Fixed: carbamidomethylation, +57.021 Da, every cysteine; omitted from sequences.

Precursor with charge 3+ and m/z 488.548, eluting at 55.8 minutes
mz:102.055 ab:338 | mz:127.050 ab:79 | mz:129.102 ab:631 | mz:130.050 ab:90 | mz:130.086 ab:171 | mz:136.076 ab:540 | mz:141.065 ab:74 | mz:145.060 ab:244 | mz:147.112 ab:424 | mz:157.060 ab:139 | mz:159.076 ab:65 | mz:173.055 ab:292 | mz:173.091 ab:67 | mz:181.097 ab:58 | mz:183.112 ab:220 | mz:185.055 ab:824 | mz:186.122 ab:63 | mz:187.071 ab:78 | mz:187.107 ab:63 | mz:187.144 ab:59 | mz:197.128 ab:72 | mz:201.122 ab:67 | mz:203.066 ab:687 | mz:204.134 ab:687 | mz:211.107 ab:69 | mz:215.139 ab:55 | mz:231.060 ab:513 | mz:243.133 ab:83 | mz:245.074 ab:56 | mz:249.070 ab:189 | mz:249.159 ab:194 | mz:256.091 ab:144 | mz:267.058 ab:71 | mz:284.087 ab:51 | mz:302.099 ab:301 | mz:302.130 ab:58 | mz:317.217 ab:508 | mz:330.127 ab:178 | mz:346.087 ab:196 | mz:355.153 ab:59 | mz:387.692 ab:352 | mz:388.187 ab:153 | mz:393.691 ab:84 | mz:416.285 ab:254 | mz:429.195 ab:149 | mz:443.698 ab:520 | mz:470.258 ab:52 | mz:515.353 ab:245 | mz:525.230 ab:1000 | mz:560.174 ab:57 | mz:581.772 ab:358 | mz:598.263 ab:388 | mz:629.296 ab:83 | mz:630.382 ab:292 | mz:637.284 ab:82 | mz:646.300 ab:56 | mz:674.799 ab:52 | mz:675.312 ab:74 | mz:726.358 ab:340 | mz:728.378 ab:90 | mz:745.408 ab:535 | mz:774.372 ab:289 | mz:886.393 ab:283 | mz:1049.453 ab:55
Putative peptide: DGEIYCKGCYAK
Probability correct: 99%
Modified residues: only the fixed ones; Elemental formula: C62H94N16O21S2; Calculated mass: 1462.6221 Da; Backbone bonds with an ion: 8 of 11; Neutral mass: 1462.622 Da
Peaks accounted for:
- 147.112: y1
- 598.263: y5
- 726.358: y6
- 886.393: y7
- 443.698: y7++
- 1049.453: y8
- 525.230: y8++
- 581.772: y9++
- 388.187: y9+++
- 674.799: y11++
- 173.055: b2
- 302.099: b3
- 129.102: y1-H2O
- 130.086: y1-NH3
- 201.122: y2-NH3
- 637.284: y10-H2O++
- 284.087: b3-H2O
- 145.060: a2
- 102.055: imm. E
- 136.076: imm. Y

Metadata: The origin of the sample is Homo sapiens. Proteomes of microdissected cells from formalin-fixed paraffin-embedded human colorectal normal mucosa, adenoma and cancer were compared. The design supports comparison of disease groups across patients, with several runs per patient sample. Enzyme: trypsin. The experiment used HCD for fragmentation.